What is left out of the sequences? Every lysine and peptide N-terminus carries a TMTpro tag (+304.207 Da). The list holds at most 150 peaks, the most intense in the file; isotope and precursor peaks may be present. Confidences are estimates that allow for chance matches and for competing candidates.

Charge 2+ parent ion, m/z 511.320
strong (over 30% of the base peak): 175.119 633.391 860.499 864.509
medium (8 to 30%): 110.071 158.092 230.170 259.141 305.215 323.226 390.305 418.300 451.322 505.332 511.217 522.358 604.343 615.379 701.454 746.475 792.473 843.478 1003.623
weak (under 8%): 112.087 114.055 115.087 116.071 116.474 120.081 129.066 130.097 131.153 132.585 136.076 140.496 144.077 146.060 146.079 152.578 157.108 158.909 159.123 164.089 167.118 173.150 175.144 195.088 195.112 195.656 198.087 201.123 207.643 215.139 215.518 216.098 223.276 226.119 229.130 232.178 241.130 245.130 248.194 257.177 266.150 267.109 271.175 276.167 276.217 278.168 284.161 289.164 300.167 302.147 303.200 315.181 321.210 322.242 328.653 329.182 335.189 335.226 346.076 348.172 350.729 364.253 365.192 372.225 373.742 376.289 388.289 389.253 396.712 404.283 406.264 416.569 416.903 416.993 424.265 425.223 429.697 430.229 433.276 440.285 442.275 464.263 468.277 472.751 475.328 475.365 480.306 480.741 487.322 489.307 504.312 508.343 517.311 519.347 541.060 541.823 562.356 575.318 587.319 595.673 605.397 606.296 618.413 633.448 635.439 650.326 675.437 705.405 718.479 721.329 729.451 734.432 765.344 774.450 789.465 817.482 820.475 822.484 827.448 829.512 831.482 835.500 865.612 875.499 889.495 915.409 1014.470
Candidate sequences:
  LSGAITR	moderate, 70%
  LSGATIR	very low, 5%
Precursor neutral mass: 1020.625 Da
Interpreted peaks, assuming the first:
imm(R-NH3): 112.087
y1-H2O: 157.108
y1-NH3: 158.092
y1: 175.119
internal SGA-H2O: 198.087
internal SGA: 216.098
y2-NH3: 259.141
y2: 276.167
intact tag: 305.215
internal SGAI: 329.182
y3-NH3: 372.225
y3: 389.253
a1: 390.305
b1: 418.300
y4-H2O: 442.275
b2-H2O: 487.322
b2: 505.332
y5: 517.311
b3: 562.356
y6-NH3: 587.319
y6: 604.343
a4: 605.397
b4-H2O: 615.379
b4: 633.391
a5: 718.479
b5: 746.475
b6-H2O: 829.512

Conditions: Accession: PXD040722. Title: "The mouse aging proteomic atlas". Species sampled: Mus musculus. The sample: strain: C57BL/6J; genotype: wild type; mixed in run: ages 6, 15, 24 and 30 months. Protease for the digest: trypsin. MS/MS acquired on Orbitrap Fusion Lumos.